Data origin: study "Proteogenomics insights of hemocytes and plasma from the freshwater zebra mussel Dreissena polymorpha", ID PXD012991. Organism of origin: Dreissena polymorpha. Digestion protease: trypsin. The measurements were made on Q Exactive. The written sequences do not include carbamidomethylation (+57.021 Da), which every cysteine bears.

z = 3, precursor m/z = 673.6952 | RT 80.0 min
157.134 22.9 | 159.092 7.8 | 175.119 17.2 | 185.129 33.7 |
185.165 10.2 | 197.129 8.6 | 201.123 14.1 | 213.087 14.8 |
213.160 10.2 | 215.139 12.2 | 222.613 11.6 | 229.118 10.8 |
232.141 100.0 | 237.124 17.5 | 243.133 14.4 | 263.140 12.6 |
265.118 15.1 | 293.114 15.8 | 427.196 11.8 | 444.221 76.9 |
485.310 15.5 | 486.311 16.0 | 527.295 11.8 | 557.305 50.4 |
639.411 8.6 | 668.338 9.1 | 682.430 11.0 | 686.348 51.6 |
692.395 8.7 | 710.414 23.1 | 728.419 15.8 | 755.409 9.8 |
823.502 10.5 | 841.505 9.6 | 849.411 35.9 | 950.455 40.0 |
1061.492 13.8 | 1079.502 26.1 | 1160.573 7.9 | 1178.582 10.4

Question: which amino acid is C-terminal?
Residue: arginine (R).

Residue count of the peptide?
18 residues in total.

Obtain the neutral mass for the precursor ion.
Computed: 2018.064 Da. Method: (m/z − 1.00728) × 3.

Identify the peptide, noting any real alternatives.
LALETTVLVETYELPDGR - 99%

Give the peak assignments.
175.12  y1
232.14  y2
444.22  y4
222.61  y4 2+
557.31  y5
686.35  y6
849.41  y7
950.46  y8
1079.50  y9
185.13  b2
728.42  b7
841.51  b8
427.20  y4-NH3
668.34  y6-H2O
1061.49  y9-H2O
710.41  b7-H2O
157.13  a2
185.17  int(VL-CO)
201.12  int(TV)
213.09  int(PD)
213.16  int(VL)
215.14  int(LE-CO)
229.12  int(VE)
237.12  int(TY-CO)
243.13  int(LE)
265.12  int(TY)
293.11  int(YE)

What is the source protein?
Actin-related protein 2 (DPMN_071390, A0A9D3Z2V3), residues 233 to 250.

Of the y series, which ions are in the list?
y1, y2, y4, y5, y6, y7, y8 and y9.

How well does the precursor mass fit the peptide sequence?
The calculated m/z comes out at 673.6930, for an error of +3.3 ppm.

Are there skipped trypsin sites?
Missed sites: 0.